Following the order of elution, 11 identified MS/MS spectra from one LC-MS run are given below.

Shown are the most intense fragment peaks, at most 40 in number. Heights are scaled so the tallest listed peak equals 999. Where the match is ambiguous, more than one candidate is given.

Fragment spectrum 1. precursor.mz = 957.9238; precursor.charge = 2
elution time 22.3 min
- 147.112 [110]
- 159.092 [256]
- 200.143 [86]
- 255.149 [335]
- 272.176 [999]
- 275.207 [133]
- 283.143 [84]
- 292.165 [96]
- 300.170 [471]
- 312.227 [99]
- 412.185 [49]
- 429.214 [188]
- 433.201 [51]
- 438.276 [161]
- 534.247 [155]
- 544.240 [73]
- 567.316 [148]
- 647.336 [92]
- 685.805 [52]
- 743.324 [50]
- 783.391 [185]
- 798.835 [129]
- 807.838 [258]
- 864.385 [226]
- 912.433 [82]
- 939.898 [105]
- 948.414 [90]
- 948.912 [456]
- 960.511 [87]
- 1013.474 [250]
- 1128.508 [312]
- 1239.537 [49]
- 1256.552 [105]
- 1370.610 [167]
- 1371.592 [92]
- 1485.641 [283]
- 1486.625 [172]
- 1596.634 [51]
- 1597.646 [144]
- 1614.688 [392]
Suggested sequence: WLEDNQDTESEEYKK via the M+1 peak
Est. probability: 99%
Elemental formula: C82H120N20O33
Backbone bonds with an ion: 13 of 14
Protein: Endoplasmic reticulum chaperone BIP (PSYICH_LOCUS7878, A0A9P0CZ49)
Peak annotations: 272.176 -> a2, 300.170 -> b2, 948.912 -> parent-NH3++, 1614.688 -> y13, 1128.508 -> y9, 1485.641 -> y12, 807.838 -> y13++, 159.092 -> immonium W, 1013.474 -> y8, 864.385 -> y14++, 429.214 -> b3, 783.391 -> y6, 1370.610 -> y11, 438.276 -> y3, 567.316 -> y4, 1597.646 -> y13-NH3, 275.207 -> y2, 798.835 -> y13-H2O++, 147.112 -> y1, 1256.552 -> y10, 292.165 -> int YK, 948.414 -> parent-H2O++, 912.433 -> y7, 544.240 -> b4, 685.805 -> y11++, 743.324 -> y12++, 1239.537 -> y10-NH3

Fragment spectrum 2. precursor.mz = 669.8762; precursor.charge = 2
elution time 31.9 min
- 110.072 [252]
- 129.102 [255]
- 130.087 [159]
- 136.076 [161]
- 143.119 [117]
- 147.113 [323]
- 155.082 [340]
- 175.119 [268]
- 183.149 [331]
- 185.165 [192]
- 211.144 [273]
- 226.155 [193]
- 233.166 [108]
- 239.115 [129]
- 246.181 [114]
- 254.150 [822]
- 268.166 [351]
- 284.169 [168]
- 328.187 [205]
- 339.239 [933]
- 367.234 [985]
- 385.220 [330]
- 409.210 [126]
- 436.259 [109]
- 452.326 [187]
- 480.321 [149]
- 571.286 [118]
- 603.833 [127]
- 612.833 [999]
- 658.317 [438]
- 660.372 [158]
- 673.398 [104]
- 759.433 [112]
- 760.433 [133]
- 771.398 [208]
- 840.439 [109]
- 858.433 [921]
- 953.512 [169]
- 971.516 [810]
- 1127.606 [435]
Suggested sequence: LPGVISISADTHK via the M+1 peak
Est. probability: 99%
Elemental formula: C59H100N16O19
Backbone bonds with an ion: 11 of 12
Protein: sphinganine-1-phosphate aldolase (PSYICH_LOCUS7187, A0A9P0CQL3)
Peak annotations: 612.833 -> y12++, 367.234 -> b4, 339.239 -> a4, 858.433 -> y8, 254.150 -> int PGV, 971.516 -> y9, 658.317 -> y6, 1127.606 -> y11, 268.166 -> b3, 155.082 -> int PG, 183.149 -> a2, 385.220 -> y3, 147.113 -> y1, 211.144 -> b2, 129.102 -> y1-H2O, 110.072 -> immonium H, 771.398 -> y7, 452.326 -> a5, 284.169 -> y2, 130.087 -> y1-NH3, 660.372 -> parent-H2O++, 480.321 -> b5, 239.115 -> int TH, 603.833 -> y12-H2O++, 571.286 -> y5

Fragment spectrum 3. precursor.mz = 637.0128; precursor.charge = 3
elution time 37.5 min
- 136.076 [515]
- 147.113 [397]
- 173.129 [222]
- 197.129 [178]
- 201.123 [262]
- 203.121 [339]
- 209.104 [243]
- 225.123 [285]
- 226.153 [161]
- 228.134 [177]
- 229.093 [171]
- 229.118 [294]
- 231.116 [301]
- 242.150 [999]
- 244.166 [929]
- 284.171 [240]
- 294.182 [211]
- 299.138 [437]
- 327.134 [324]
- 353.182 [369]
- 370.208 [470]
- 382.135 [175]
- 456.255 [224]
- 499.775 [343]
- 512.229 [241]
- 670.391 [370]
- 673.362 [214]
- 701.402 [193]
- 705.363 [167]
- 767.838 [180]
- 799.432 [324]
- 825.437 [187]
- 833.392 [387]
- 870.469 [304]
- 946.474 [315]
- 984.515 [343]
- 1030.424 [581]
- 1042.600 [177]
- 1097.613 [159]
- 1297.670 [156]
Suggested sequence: IQQLQAELNAETLTAHK via the M+1 peak
Est. probability: 99%
Elemental formula: C82H138N24O28
Backbone bonds with an ion: 10 of 16
Protein: Uncharacterized protein (PSYICH_LOCUS11264, A0A9P0D387)
Peak annotations: 242.150 -> b2, 370.208 -> b3, 147.113 -> y1, 670.391 -> y6, 353.182 -> b3-NH3, 984.515 -> y9, 799.432 -> y7, 870.469 -> y8, 225.123 -> b2-NH3, 284.171 -> y2, 456.255 -> y4, 825.437 -> y15-NH3++, 1297.670 -> y12

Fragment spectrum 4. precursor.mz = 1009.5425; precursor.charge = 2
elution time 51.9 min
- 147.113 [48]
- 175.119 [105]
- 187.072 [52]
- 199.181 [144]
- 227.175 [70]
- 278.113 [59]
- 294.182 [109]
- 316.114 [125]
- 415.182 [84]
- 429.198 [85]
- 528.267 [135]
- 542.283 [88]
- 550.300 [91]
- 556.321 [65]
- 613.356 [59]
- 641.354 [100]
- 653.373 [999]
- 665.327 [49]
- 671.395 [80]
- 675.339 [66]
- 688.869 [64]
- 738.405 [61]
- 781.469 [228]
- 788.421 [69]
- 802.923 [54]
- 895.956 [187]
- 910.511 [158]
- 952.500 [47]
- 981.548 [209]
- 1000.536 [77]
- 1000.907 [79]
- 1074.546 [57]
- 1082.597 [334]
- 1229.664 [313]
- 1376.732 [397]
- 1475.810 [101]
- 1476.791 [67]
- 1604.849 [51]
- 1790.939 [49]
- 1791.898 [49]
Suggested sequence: LIGEEVFFTAEKPPNAVR via the M+1 peak
Est. probability: 99%
Elemental formula: C93H145N23O27
Backbone bonds with an ion: 13 of 17
Protein: Staphylococcal nuclease domain-containing protein 1 (PSYICH_LOCUS7864, A0A9P0CYG5)
Peak annotations: 653.373 -> y6, 1376.732 -> y12, 1082.597 -> y10, 1229.664 -> y11, 781.469 -> y7, 981.548 -> y9, 895.956 -> y16++, 910.511 -> y8, 199.181 -> a2, 316.114 -> int GEE, 175.119 -> y1, 1475.810 -> y13, 641.354 -> b6, 542.283 -> b5, 429.198 -> int IGEE, 415.182 -> int GEEV, 1000.536 -> parent-NH3++, 227.175 -> b2, 788.421 -> b7, 556.321 -> y5, 688.869 -> y12++, 738.405 -> y13++, 613.356 -> a6, 802.923 -> y14++, 187.072 -> int GE, 1604.849 -> y14, 952.500 -> y17++

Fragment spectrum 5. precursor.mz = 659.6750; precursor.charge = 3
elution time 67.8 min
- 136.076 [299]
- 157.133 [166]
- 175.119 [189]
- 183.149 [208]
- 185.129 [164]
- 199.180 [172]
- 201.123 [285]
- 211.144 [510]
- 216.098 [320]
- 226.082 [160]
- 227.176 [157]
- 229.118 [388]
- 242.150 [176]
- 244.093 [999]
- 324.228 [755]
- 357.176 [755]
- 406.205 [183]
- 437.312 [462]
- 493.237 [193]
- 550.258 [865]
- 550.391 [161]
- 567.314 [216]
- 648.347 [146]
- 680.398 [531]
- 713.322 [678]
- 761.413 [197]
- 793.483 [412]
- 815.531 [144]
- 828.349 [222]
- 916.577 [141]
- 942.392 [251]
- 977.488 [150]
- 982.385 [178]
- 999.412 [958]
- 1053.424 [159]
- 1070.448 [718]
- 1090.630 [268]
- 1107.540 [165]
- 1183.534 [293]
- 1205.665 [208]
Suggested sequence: NEIPLIIIAGNDYGSGSSR via the M+1 peak
Est. probability: 99%
Elemental formula: C85H138N24O30
Backbone bonds with an ion: 14 of 18
Protein: Cytoplasmic aconitate hydratase (PSYICH_LOCUS13773, A0A9P0DBD9)
Peak annotations: 244.093 -> b2, 999.412 -> y10, 550.258 -> y6, 357.176 -> b3, 324.228 -> int IPL, 1070.448 -> y11, 713.322 -> y7, 680.398 -> b6, 211.144 -> int IP, 437.312 -> int IPLI, 793.483 -> b7, 216.098 -> a2, 136.076 -> immonium Y, 1183.534 -> y12, 942.392 -> y9, 828.349 -> y8, 567.314 -> b5, 183.149 -> int IP-CO, 493.237 -> y5, 175.119 -> y1, 406.205 -> y4, 982.385 -> y10-NH3, 242.150 -> int IAG, 199.180 -> int LI-CO, 157.133 -> int IA-CO, 185.129 -> int IA, 226.082 -> b2-H2O, 1053.424 -> y11-NH3, 227.176 -> int LI

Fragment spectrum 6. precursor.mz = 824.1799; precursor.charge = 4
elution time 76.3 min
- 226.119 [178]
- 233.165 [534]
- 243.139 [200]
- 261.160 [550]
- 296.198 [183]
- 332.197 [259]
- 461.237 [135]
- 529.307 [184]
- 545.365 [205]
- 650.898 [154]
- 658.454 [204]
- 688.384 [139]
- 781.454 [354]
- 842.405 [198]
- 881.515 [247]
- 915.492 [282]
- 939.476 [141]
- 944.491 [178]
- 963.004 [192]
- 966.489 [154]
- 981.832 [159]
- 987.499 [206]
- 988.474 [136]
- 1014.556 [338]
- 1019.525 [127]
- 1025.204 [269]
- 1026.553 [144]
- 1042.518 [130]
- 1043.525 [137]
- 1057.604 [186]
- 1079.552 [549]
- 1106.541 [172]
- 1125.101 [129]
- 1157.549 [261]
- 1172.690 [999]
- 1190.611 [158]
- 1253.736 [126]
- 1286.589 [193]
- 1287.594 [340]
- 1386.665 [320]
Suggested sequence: AFLELDSHMLDEESLFNKPSGTTAITALIK via the M+2 peak
Est. probability: 90%
Elemental formula: C147H235N35O48S
Backbone bonds with an ion: 10 of 29
Protein: protein-serine/threonine phosphatase (PSYICH_LOCUS3248, A0A9P0CF31)
Peak annotations: 1172.690 -> y12, 781.454 -> y15++, 1025.204 -> y28+++, 1157.549 -> b10, 332.197 -> b3, 881.515 -> y17++, 987.499 -> y27+++, 545.365 -> y5, 658.454 -> y6, 1057.604 -> y11-H2O, 529.307 -> y11-H2O++, 944.491 -> y26+++, 650.898 -> y13++, 461.237 -> b4

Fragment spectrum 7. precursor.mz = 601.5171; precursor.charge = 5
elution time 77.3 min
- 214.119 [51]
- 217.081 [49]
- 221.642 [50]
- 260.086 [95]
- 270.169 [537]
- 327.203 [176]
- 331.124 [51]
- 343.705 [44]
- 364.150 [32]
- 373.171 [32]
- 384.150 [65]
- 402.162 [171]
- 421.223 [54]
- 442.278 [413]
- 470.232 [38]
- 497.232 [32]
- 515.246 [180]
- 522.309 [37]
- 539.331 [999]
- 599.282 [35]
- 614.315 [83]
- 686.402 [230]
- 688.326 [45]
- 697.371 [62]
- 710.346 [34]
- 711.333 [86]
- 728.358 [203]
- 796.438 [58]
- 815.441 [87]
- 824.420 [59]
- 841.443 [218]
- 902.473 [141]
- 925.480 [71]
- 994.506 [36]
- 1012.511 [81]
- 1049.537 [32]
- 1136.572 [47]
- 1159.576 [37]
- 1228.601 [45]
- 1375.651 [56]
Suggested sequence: SGDAAIVNLVPTKPLC(cam)VESFSEFPPLGR via the M+3 peak
Est. probability: 99%
Elemental formula: C135H214N34O41S
Backbone bonds with an ion: 14 of 27
Protein: Elongation factor 1-alpha (PSYICH_LOCUS4170, A0A9P0CKU5)
Peak annotations: 539.331 -> y5, 270.169 -> y5++, 442.278 -> y4, 686.402 -> y6, 841.443 -> b9, 728.358 -> b8, 515.246 -> b6, 327.203 -> int IVN, 402.162 -> b5, 902.473 -> y8, 260.086 -> b3, 815.441 -> y7, 711.333 -> b8-NH3, 614.315 -> b7, 384.150 -> b5-H2O, 697.371 -> int PTKPLC(cam), 824.420 -> b9-NH3, 331.124 -> b4, 214.119 -> int VN, 221.642 -> y4++, 217.081 -> int ES, 1136.572 -> y10, 343.705 -> y6++, 522.309 -> y5-NH3, 599.282 -> int PLC(cam)VE, 710.346 -> b8-H2O, 1049.537 -> y9, 497.232 -> b6-H2O, 364.150 -> int ESF

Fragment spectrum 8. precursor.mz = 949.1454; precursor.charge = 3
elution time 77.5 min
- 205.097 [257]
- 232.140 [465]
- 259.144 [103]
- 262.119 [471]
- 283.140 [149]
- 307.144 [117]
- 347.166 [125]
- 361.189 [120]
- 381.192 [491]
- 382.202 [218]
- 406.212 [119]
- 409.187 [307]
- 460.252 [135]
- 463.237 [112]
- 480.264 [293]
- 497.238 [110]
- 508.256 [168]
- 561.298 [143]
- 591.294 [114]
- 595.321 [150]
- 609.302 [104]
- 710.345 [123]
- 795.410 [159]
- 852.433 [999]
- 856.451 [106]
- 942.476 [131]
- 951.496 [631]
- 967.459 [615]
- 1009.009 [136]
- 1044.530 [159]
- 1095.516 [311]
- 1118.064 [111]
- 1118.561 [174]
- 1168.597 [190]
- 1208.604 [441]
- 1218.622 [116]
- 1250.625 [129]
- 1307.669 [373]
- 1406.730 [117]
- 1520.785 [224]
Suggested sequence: GFGFVTFADPANVNVVLQN(deam)GPHTLDGR via the M+2 peak
Est. probability: 90%
Elemental formula: C128H191N35O39
Backbone bonds with an ion: 20 of 26
Protein: RRM domain-containing protein (PSYICH_LOCUS1468, A0A9P0CKN0)
Peak annotations: 852.433 -> y8, 951.496 -> y18++, 967.459 -> y9, 381.192 -> a4, 262.119 -> b3, 232.140 -> y2, 1208.604 -> y11, 1307.669 -> y12, 1095.516 -> y10, 409.187 -> b4, 480.264 -> a5, 205.097 -> b2, 1520.785 -> y14, 1118.561 -> y21++ isotope, 508.256 -> b5, 795.410 -> y7, 1044.530 -> y20++, 595.321 -> int PANVNV, 283.140 -> int PAN, 561.298 -> y5, 1009.009 -> y19++, 460.252 -> y4, 942.476 -> parent-H2O+++, 347.166 -> y3, 1406.730 -> y13, 591.294 -> b6-H2O, 1118.064 -> y21++, 609.302 -> b6

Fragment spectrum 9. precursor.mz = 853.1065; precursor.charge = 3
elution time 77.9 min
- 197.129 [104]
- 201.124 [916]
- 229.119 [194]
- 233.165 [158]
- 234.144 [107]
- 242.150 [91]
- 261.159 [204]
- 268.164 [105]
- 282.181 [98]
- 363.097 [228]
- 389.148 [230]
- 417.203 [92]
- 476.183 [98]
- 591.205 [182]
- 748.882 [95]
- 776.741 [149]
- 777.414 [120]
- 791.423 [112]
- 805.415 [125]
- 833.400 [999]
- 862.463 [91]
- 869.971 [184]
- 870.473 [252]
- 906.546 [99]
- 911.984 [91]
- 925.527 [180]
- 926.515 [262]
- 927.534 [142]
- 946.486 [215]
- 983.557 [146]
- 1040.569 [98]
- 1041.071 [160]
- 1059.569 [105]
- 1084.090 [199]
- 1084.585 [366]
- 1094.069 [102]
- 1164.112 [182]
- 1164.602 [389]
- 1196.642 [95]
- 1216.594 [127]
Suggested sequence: DIC(cam)SDILSVLDKHLIPAASSGESK via the M+2 peak
Est. probability: 90%
Elemental formula: C109H183N29O39S
Backbone bonds with an ion: 11 of 23
Protein: 14-3-3 protein epsilon (PSYICH_LOCUS3145, A0A9P0CH04)
Peak annotations: 833.400 -> y9, 201.124 -> a2, 1084.585 -> y21++ isotope, 926.515 -> y18++, 870.473 -> y17++ isotope, 389.148 -> b3, 363.097 -> int C(cam)SD, 946.486 -> y10, 1084.090 -> y21++, 229.119 -> b2, 869.971 -> y17++, 1164.112 -> y22++, 591.205 -> b5, 1041.071 -> y20++ isotope, 805.415 -> b14++, 234.144 -> y2, 1059.569 -> y11, 282.181 -> int IPA, 1040.569 -> y20++, 476.183 -> b4, 748.882 -> b13++, 1196.642 -> y12, 417.203 -> y9++

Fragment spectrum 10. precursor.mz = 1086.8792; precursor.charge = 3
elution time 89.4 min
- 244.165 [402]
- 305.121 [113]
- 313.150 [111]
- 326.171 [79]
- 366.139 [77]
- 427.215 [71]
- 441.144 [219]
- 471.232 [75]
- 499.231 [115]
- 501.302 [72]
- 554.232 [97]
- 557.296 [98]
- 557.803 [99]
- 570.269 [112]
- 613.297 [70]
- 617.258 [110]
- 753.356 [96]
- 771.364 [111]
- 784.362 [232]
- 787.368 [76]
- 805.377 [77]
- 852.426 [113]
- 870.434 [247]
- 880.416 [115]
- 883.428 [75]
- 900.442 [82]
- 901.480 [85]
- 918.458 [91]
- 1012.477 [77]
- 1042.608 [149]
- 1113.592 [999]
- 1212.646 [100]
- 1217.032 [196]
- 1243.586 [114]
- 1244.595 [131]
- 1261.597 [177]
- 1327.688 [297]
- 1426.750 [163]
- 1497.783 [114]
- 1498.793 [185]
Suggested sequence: LSFDDGLGLTNGAPTNWAVDVPDLTWSAVPK via the M+2 peak
Est. probability: 90%
Elemental formula: C148H222N36O47
Backbone bonds with an ion: 10 of 30
Protein: Thioredoxin domain-containing protein (PSYICH_LOCUS8567, A0A9P0CTP0)
Peak annotations: 1113.592 -> y10, 244.165 -> y2, 1327.688 -> y12, 1498.793 -> y14 isotope, 1261.597 -> b13, 1426.750 -> y13, 1244.595 -> b13-NH3, 499.231 -> int PTNW, 1497.783 -> y14, 1243.586 -> b13-H2O, 570.269 -> int PTNWA, 313.150 -> int PTN, 617.258 -> b6-H2O, 1212.646 -> y11, 557.803 -> y10++ isotope, 557.296 -> y10++, 918.458 -> b9, 900.442 -> b9-H2O, 326.171 -> int PDL, 805.377 -> b8, 787.368 -> b8-H2O, 471.232 -> int NWAV, 501.302 -> y5, 427.215 -> int PDLT, 613.297 -> int PDLTW

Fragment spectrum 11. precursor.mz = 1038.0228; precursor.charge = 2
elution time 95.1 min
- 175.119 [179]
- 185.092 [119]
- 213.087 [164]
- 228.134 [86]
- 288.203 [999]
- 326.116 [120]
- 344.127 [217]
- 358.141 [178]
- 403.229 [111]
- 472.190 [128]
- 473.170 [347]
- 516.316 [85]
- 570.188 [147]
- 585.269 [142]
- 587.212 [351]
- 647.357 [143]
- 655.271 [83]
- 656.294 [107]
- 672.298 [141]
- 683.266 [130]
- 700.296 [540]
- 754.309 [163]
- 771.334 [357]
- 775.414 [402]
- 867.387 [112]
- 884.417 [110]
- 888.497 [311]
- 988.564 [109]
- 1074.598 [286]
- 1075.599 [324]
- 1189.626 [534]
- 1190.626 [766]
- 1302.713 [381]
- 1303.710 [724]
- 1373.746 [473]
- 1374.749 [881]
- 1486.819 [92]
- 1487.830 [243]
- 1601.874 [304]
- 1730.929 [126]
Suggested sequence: DPMENLAIDSVLGAMLDIR via the M+2 peak
Est. probability: 99%
Elemental formula: C88H149N23O30S2
Backbone bonds with an ion: 15 of 18
Protein: glutathione transferase (PSYICH_LOCUS2825, A0A9P0CIJ5)
Peak annotations: 288.203 -> y2, 1374.749 -> y13 isotope, 1190.626 -> y11 isotope, 1303.710 -> y12 isotope, 700.296 -> b6, 1189.626 -> y11, 1373.746 -> y13, 775.414 -> y7, 1302.713 -> y12, 771.334 -> b7, 587.212 -> b5, 473.170 -> b4, 1075.599 -> y10 isotope, 888.497 -> y8, 1074.598 -> y10, 1487.830 -> y14 isotope, 344.127 -> b3, 175.119 -> y1, 358.141 -> int PME, 213.087 -> b2, 754.309 -> b7-NH3, 570.188 -> b5-NH3, 647.357 -> y5, 585.269 -> int PMENL, 672.298 -> a6, 683.266 -> b6-NH3, 472.190 -> int PMEN, 326.116 -> b3-H2O, 185.092 -> a2, 867.387 -> b8-NH3, 403.229 -> y3, 884.417 -> b8, 1486.819 -> y14, 228.134 -> int NL, 516.316 -> y4

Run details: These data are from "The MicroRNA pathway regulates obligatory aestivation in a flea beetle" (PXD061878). The sample is from Psylliodes chrysocephalus. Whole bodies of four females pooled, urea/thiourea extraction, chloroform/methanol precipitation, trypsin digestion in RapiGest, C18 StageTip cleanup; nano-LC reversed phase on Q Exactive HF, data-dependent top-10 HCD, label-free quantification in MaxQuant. Experimental condition: material: whole body, adult females (pool of 4). Protein digestion was performed with trypsin. Fragmented using HCD.